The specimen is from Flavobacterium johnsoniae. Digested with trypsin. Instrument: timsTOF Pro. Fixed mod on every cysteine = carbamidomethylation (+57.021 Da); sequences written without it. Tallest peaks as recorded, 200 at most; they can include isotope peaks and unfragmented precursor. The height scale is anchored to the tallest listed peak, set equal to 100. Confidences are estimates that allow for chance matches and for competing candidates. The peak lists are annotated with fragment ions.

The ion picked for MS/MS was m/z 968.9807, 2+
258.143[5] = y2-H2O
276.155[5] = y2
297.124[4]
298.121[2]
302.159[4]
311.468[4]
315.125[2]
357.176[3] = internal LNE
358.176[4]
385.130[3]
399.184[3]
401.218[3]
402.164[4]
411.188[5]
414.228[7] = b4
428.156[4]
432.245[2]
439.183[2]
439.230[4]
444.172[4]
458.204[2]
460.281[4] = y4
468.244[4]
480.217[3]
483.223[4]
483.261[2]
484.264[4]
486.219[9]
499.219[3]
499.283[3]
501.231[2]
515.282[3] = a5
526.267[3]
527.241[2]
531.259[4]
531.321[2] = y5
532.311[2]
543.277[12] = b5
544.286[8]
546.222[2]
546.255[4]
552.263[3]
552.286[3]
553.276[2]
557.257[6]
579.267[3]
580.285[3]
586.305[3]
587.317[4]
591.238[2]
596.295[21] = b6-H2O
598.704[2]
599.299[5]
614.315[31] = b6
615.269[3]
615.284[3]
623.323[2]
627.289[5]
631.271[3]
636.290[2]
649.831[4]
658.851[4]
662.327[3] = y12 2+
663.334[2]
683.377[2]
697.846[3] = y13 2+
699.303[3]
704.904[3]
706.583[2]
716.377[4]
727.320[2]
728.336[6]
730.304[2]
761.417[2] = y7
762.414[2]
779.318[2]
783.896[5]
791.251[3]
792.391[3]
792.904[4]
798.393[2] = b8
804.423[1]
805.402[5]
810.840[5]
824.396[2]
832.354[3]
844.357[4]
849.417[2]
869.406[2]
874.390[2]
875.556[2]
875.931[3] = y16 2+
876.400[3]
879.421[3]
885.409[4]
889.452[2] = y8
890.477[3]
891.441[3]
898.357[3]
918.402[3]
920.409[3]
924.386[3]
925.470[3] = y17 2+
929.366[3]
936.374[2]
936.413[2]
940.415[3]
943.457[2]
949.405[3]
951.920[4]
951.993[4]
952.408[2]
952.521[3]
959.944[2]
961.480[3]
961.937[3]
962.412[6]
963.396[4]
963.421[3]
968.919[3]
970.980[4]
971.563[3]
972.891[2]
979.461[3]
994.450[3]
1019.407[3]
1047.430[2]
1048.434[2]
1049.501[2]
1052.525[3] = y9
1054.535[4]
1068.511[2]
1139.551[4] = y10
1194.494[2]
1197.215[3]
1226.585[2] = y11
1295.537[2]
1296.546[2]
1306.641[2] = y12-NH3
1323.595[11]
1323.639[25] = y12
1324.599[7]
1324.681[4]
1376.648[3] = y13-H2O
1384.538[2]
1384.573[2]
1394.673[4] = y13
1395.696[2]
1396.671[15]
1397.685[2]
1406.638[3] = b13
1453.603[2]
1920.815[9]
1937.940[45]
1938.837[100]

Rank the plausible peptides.
SVLNEAPSSYQTEAALEK
Est. probability: 0.99
Close rivals: -

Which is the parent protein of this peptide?
Type I restriction enzyme endonuclease subunit (Fjoh_4396, A5FBL4), residues 26 to 43.

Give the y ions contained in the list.
y2, y4, y5, y7, y8, y9, y10, y11, y12, y13, y16 and y17.

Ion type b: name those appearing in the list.
b4, b5, b6, b8 and b13.

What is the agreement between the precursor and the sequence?
The error is +2.2 ppm, given a calculated m/z of 968.9786.